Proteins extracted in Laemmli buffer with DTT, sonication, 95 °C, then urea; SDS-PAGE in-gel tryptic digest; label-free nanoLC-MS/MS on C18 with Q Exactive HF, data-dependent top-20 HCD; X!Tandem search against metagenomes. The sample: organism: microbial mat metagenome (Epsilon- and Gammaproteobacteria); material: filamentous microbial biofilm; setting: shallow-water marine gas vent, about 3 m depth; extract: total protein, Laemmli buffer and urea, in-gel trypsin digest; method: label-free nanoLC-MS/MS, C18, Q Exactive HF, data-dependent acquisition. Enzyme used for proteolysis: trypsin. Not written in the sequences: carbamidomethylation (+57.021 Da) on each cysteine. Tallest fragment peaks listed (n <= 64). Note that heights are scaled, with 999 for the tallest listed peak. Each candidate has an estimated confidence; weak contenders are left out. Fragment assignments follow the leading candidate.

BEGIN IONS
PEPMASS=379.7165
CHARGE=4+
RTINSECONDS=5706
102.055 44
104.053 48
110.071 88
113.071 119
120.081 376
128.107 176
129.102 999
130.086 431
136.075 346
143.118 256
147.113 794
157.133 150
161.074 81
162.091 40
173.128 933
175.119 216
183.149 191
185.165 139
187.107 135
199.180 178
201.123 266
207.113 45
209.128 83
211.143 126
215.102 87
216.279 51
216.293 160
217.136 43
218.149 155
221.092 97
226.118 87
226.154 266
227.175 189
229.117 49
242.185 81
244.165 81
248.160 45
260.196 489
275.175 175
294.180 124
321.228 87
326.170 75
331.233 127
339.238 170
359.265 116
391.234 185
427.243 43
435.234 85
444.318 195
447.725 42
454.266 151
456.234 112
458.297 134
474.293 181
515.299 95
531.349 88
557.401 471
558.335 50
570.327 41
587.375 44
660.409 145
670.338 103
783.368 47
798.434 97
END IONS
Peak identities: y1 (147.113), y2 (260.196), y3 (359.265), y4 (474.293), y5 (587.375), b2 (226.154), b3 (339.238), b4 (454.266), b6 (670.338), b7 (798.434), y1-H2O (129.102), y1-NH3 (130.086), y2-H2O (242.185), b2-NH3 (209.128), b3-H2O (321.228), b8-H2O 2+ (456.234), int PID (326.170), M immonium (104.053)
Match: KPIDTDKMIDVLK
ID confidence: secure
PTMs: none
Calculated monoisotopic mass: 1514.8378 Da
Precursor mass error: -0.6 ppm
Explained intensity: 38%
Cleavages seen: 10 of 12
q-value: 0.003
Precursor neutral mass: 1514.837 Da
Order taken from the database: K1-P2, T5-D6